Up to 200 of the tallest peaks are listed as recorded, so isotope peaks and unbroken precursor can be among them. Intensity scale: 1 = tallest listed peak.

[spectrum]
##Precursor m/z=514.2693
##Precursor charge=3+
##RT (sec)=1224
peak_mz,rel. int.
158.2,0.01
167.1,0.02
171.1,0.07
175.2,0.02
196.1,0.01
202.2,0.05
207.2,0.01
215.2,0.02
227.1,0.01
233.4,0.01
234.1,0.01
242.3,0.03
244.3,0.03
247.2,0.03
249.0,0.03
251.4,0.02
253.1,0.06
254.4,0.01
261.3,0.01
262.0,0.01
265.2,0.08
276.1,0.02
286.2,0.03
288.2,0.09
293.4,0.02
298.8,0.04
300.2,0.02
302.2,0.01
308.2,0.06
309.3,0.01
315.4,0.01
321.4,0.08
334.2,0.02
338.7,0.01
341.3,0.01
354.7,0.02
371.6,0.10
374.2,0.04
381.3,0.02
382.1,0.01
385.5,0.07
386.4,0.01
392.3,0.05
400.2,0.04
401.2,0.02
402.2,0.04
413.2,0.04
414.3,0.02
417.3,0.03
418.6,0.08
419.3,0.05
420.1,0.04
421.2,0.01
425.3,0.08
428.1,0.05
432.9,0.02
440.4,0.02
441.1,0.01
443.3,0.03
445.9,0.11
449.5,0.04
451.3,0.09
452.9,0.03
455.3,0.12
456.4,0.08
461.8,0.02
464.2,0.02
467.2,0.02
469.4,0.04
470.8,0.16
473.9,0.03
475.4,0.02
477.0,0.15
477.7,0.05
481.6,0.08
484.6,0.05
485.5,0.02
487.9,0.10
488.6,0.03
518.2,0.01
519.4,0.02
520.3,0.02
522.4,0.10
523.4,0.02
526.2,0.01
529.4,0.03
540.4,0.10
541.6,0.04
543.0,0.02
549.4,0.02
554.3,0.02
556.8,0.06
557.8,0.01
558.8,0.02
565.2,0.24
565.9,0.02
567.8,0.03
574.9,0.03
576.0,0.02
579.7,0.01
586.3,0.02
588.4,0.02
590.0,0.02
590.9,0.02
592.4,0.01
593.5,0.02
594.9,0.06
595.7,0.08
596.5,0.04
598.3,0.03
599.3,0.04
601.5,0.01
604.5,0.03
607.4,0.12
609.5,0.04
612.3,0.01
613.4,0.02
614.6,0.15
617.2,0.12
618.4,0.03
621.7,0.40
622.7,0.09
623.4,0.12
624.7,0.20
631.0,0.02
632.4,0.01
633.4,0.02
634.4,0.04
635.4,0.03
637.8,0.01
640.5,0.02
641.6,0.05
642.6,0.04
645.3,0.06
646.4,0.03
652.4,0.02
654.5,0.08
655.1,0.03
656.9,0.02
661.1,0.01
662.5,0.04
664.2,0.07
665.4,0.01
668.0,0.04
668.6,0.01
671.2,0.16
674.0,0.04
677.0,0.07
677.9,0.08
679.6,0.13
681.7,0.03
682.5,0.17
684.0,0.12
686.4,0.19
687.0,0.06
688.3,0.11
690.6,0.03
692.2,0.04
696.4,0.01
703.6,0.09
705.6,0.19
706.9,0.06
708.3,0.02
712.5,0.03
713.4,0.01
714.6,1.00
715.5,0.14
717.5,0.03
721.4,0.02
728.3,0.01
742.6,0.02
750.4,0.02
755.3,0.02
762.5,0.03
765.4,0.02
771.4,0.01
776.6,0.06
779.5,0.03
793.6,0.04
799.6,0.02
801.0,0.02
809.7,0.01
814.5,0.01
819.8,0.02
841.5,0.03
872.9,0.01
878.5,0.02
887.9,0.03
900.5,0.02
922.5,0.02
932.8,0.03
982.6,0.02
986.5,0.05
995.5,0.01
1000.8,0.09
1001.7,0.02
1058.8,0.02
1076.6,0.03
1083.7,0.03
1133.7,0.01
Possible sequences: {"IGEIKEETTS[+27.9949]HLR": 0.85}
Modifications: formylation on S10
Formula: C65H109N19O24
Calculated monoisotopic mass: 1539.7893 Da
Intensity explained: 31%
Backbone bonds with an ion: 10 of 12
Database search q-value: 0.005
Order taken from the database: K5-E7
Peak assignments:
mz,ion
171.1,b2
288.2,y2
321.4,y5^2
371.6,y6^2
413.2,b4
418.6,b11^3
425.3,y3
477.0,y12^3
522.4,y4-H2O
523.4,y4-H2O iso1
540.4,y4
541.6,y4 iso1
565.2,y9^2
621.7,y10^2
623.4,y5-H2O
684.0,b12^2
705.6,y12-H2O^2
714.6,y12^2
900.5,b8

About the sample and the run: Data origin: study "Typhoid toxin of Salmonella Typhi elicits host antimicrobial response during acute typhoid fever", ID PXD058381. The sample was prepared from Homo sapiens. Plasma immunodepleted of 14 abundant proteins (MARS-14), acetone precipitated, S-Trap trypsin digestion; nanoLC (125 min gradient, C18) on Orbitrap Elite, label-free quantification with MaxQuant. The sample: material: blood plasma, immunodepleted of 14 abundant proteins. Digestion was done with trypsin. Measured on LTQ Orbitrap Elite (CID). Fragment tolerance: 0.5 m/z.